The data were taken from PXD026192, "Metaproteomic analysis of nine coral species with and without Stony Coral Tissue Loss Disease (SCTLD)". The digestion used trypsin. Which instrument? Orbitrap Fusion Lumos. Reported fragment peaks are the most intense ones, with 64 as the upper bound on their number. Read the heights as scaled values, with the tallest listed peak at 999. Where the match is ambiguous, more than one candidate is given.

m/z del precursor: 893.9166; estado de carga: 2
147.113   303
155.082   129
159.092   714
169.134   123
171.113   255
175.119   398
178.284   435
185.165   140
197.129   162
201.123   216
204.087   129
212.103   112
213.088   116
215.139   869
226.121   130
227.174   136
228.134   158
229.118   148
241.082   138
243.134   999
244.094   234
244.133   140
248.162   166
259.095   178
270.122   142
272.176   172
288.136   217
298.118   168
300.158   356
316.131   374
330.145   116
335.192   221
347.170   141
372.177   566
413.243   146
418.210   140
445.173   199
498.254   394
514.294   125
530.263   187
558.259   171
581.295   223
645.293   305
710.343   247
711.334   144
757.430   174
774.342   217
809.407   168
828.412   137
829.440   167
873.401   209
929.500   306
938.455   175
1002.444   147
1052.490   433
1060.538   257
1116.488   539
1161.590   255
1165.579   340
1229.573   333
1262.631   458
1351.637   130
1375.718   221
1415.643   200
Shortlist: {"LEEWLNEVEM[+15.9949]YSTK": "high, 99%"}
Mass error: +3.1 ppm
Precursor neutral mass: 1785.819 Da
Explained peaks: 147.11 is y1+ | 248.16 is y2+ | 335.19 is y3+ | 498.25 is y4+ | 645.29 is y5+ | 774.34 is y6+ | 873.40 is y7+ | 1002.44 is y8+ | 1116.49 is y9+ | 1229.57 is y10+ | 1415.64 is y11+ | 243.13 is b2+ | 372.18 is b3+ | 558.26 is b4+ | 581.30 is y5-CH4SO+ | 809.41 is y7-CH4SO+ | 1052.49 is y9-CH4SO+ | 1165.58 is y10-CH4SO+ | 215.14 is a2+ | 530.26 is a4+ | 445.17 is internal EEW | 159.09 is Imm-W